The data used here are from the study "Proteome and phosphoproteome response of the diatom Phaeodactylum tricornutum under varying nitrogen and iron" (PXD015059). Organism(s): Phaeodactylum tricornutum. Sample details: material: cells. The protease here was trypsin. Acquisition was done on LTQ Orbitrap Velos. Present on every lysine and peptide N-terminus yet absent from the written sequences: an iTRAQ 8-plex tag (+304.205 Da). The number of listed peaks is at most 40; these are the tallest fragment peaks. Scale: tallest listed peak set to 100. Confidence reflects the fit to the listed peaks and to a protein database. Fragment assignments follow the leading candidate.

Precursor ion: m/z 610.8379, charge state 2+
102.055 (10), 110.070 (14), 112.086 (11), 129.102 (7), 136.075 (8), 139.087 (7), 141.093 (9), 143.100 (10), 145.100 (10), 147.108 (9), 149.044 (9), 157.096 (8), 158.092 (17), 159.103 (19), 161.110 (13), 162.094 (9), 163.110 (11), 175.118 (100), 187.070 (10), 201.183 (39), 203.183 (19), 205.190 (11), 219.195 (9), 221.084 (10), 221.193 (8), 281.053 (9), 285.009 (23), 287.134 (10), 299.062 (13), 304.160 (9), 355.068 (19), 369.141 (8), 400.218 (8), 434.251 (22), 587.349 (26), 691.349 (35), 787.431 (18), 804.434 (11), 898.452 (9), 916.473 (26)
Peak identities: 175.118 y(1), 304.160 y(2), 587.349 y(5), 787.431 y(7), 434.251 b(1), 691.349 b(4), 804.434 b(5), 158.092 y(1)-NH3, 287.134 y(2)-NH3, 400.218 y(3)-NH3, 187.070 int(EG), 102.055 immonium E, 112.086 immonium R-NH3
Possible peptides:
  EAEGIIER (0.99)
Modified residues: only the fixed ones; Elemental formula: C45[13C]7H89N14[15N]O18; Matched intensity: 45%; Bonds covered: 6 of 7; Source protein: Beta-adaptin appendage C-terminal subdomain domain-containing protein (PtAP1/2beta, B7S4C6); Taxon: Phaeodactylum tricornutum